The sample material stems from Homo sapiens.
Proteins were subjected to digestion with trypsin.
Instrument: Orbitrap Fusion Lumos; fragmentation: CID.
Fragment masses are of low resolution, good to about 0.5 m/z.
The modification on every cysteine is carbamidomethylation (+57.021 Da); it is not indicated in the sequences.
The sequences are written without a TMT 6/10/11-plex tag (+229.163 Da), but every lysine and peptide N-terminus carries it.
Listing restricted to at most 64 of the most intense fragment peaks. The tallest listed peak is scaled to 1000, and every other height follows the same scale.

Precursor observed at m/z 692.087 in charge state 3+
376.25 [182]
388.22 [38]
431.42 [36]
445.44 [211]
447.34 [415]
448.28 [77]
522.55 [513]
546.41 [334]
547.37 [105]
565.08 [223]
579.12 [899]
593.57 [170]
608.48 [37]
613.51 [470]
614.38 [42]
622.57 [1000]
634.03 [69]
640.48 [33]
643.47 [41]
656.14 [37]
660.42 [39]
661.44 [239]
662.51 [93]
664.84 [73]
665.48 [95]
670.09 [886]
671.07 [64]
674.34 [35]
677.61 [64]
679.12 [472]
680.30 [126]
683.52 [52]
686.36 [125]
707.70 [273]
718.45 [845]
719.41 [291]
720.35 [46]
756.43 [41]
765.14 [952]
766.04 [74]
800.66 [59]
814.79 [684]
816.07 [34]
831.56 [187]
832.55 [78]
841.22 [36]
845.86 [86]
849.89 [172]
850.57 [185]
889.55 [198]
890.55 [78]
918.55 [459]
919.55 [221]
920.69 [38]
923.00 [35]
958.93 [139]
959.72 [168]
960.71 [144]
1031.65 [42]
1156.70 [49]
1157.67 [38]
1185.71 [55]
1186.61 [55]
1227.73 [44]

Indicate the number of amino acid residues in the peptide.
The peptide has 14 residues.

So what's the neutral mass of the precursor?
2073.239 Da, i.e. (m/z − 1.00728) × 3.

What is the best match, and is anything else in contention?
KSTNPGISIGDVAK
Match confidence: 0.99

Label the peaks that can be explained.
- 376.25: y(1)
- 447.34: y(2)
- 546.41: y(3)
- 661.44: y(4)
- 718.45: y(5)
- 831.56: y(6)
- 918.55: y(7)
- 1031.65: y(8)
- 1185.71: y(10)
- 593.57: y(10)++
- 674.34: b(2)
- 889.55: b(4)
- 445.44: b(4)++
- 522.55: b(6)++
- 1156.70: b(7)
- 579.12: b(7)++
- 622.57: b(8)++
- 679.12: b(9)++
- 707.70: b(10)++
- 765.14: b(11)++
- 814.79: b(12)++
- 849.89: b(13)++
- 643.47: y(4)-H2O
- 613.51: b(8)-H2O++
- 670.09: b(9)-H2O++
- 686.36: p-H2O+++
- 448.28: y(2) 13C
- 547.37: y(3) 13C
- 662.51: y(4) 13C
- 719.41: y(5) 13C
- 832.55: y(6) 13C
- 890.55: b(4) 13C
- 919.55: y(7) 13C
- 1157.67: b(7) 13C

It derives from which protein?
High mobility group protein B3 (HMGB3, O15347), residues 112 to 125.